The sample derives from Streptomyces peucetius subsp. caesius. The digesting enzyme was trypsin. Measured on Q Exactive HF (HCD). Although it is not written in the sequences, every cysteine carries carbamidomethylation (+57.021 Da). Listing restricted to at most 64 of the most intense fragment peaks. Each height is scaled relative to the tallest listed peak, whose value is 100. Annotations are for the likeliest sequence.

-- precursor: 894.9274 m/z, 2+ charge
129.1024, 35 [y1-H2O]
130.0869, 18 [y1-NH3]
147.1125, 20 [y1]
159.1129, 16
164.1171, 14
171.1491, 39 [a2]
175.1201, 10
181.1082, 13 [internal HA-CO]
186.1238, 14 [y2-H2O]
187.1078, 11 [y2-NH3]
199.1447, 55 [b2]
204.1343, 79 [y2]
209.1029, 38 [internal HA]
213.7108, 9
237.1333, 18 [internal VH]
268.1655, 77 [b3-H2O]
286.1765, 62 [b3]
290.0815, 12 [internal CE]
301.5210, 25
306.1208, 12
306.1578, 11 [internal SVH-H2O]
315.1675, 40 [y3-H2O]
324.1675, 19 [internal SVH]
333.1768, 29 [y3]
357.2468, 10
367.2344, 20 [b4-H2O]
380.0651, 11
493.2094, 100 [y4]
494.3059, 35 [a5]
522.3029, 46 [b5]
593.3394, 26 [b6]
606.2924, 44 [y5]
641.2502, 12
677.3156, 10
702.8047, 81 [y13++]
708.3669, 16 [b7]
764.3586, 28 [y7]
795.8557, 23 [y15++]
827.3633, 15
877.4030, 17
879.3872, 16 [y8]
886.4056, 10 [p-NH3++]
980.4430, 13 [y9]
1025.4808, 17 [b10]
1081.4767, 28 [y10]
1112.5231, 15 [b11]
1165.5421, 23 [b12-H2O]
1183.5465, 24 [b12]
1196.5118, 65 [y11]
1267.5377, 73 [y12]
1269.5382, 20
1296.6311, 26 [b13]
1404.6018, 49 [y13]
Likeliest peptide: VVSVHADTTDSAICEGK
Est. probability: 0.99
PTMs: only the fixed ones
Precursor error: +2.4 ppm
Explained intensity: 88%
Cleavages seen: 15 of 16
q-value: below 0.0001
Observed mass: 1787.840 Da